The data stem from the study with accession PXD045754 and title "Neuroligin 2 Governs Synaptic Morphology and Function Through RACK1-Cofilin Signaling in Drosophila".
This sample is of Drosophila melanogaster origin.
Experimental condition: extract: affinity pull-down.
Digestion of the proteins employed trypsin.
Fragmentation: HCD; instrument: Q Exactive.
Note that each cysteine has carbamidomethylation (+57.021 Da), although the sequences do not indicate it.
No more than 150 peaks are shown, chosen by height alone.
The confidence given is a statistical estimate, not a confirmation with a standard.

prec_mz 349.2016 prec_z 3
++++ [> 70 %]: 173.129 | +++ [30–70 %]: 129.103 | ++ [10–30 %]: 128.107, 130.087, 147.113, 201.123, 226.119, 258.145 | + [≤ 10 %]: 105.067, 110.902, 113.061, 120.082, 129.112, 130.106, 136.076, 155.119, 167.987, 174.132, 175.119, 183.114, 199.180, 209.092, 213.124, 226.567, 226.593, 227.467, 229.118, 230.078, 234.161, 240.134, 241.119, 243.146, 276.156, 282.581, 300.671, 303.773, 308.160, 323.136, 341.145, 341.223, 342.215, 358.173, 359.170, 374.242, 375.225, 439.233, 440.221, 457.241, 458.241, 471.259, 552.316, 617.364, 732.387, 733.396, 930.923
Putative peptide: SILDNKVEK - 0.99
Mods: none
Mass error: +1.4 ppm
Explained intensity: 67%
Bonds covered: 6 of 8
Protein: Heat shock protein 83 (Hsp83, P02828)
Position in protein: 562-570
Precursor neutral mass: 1044.583 Da
Annotated peaks: 129.10 -> y1-H2O, 130.09 -> y1-NH3, 130.11 -> y1-H2O 13C, 147.11 -> y1, 173.13 -> a2, 174.13 -> a2 13C, 183.11 -> b2-H2O, 201.12 -> b2, 229.12 -> internal-LD, 230.08 -> internal-DN, 243.15 -> internal-NK, 258.15 -> y2-H2O, 276.16 -> y2, 300.67 -> y5-NH3^2+, 342.22 -> internal-NKV, 358.17 -> internal-DNK, 375.23 -> y3, 457.24 -> internal-DNKV, 458.24 -> internal-DNKV 13C, 471.26 -> internal-LDNK, 617.36 -> y5, 732.39 -> y6, 733.40 -> y6 13C